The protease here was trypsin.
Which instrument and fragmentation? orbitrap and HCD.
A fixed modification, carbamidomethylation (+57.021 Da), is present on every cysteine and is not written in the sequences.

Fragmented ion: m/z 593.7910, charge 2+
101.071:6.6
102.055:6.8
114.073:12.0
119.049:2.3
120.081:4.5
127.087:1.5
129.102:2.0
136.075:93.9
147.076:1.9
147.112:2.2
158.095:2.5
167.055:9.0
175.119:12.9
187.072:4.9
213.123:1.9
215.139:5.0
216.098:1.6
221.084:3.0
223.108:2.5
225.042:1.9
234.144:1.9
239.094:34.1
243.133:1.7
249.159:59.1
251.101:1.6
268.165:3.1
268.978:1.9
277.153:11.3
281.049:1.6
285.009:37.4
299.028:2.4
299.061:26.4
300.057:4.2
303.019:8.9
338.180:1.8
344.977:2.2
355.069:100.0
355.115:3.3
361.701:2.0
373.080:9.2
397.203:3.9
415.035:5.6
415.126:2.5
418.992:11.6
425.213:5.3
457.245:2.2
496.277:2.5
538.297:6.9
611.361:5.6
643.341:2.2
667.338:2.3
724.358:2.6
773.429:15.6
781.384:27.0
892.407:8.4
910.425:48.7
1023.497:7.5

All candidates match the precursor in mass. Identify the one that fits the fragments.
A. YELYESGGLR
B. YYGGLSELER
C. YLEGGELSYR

The answer is C.

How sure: near certain, 99%
Interpreted peaks: 136.08 is imm. Y; 249.16 is a2; 910.43 is y8; 781.38 is y7; 175.12 is y1; 277.15 is b2; 892.41 is y8-H2O; 1023.50 is y9; 538.30 is y4; 102.06 is imm. E; 425.21 is y3; 215.14 is int(LE-CO); 187.07 is int(EG); 724.36 is y6; 158.10 is y1-NH3; 223.11 is int(SY-CO); 667.34 is y5; 338.18 is y2; 243.13 is int(LE); 251.10 is int(SY)